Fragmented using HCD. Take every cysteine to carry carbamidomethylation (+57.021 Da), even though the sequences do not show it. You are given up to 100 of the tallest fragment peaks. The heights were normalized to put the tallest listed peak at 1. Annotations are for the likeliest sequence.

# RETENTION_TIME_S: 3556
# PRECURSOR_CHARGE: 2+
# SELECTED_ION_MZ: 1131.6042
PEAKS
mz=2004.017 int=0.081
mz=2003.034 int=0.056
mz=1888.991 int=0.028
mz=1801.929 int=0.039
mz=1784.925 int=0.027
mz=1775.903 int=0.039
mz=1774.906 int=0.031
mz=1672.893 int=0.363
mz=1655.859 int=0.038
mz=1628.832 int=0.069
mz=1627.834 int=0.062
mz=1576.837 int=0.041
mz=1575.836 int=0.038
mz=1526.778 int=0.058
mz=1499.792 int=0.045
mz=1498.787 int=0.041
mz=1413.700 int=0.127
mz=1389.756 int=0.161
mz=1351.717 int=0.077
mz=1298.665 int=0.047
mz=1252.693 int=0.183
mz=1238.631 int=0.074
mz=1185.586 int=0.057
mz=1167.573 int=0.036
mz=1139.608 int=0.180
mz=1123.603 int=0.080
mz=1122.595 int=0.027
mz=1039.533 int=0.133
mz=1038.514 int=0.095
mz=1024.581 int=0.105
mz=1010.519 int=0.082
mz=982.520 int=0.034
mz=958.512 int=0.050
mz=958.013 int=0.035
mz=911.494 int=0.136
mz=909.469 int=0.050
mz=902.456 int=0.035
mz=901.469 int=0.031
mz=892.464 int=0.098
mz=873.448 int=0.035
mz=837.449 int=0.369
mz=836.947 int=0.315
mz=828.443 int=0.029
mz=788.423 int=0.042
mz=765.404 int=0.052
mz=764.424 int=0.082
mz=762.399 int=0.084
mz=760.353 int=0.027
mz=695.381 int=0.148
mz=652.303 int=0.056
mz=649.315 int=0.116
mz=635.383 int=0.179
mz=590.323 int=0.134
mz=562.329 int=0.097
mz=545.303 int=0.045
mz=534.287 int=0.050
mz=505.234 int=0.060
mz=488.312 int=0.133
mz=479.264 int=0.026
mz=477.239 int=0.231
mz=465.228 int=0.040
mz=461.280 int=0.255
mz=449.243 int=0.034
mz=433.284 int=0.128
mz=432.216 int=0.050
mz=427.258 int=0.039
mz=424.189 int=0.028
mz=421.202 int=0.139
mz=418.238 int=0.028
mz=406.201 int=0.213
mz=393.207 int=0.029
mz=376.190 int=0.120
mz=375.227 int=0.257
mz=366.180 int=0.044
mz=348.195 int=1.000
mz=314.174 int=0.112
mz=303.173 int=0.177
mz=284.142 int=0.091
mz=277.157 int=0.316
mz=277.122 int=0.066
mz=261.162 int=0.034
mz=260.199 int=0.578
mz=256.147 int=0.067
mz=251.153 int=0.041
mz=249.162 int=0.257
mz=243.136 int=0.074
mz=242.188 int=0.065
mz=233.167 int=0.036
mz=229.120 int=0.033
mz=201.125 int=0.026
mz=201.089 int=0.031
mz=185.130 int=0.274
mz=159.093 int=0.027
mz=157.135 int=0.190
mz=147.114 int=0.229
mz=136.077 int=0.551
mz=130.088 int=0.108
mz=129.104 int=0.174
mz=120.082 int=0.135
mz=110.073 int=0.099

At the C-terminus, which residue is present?
K, that is, lysine.

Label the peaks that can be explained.
y1 (147.114); y2 (260.199); y3 (375.227); y4 (488.312); y5 (635.383); y6 (764.424); y7 (911.494); y8 (1024.581); y9 (1139.608); y10 (1252.693); y11 (1389.756); y11^2+ (695.381); y12 (1575.836); y12^2+ (788.423); y13 (1672.893); y13^2+ (836.947); y14 (1801.929); y14^2+ (901.469); y15^2+ (958.013); b2 (185.130); b3 (348.195); b4 (461.280); b5 (590.323); b8 (1010.519); b9 (1123.603); b10 (1238.631); b11 (1351.717); b12 (1498.787); b13 (1627.834); b14 (1774.906); y1-H2O (129.104); y1-NH3 (130.088); y2-H2O (242.188); y13-NH3 (1655.859); y13-NH3^2+ (828.443); y14-H2O^2+ (892.464); a2 (157.135); a4 (433.284); a5 (562.329); a8 (982.520); precursor-H2O^2+ (1122.595); internal LD-CO (201.125); internal LD (229.120); internal IF-CO (233.167); internal LE (243.136); internal IY-CO (249.162); internal HL (251.153); internal PW-CO (256.147); internal IF (261.162); internal FE (277.122); internal IY (277.157); internal PW (284.142); internal HLD (366.180); internal DIF (376.190); internal YLE (406.201); internal PWH (421.202); internal FEF (424.189); internal HLDI (479.264); internal DIFE (505.234); internal PWHL (534.287); internal PWHLD (649.315); internal PWHLDI (762.399); Imm-H (110.073); Imm-F (120.082); Imm-Y (136.077); Imm-W (159.093); y13^2+ 13C (837.449); y15^2+ 13C (958.512); b12 13C (1499.792); y12 13C (1576.837); b13 13C (1628.832); b14 13C (1775.903)

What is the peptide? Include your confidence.
AIYLEPWHLDIFEFLDLK
Conf.: firm, 99%
Close rivals: nothing close

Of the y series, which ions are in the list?
y1, y2, y3, y4, y5, y6, y7, y8, y9, y10, y11, y12, y13, y14 and y15.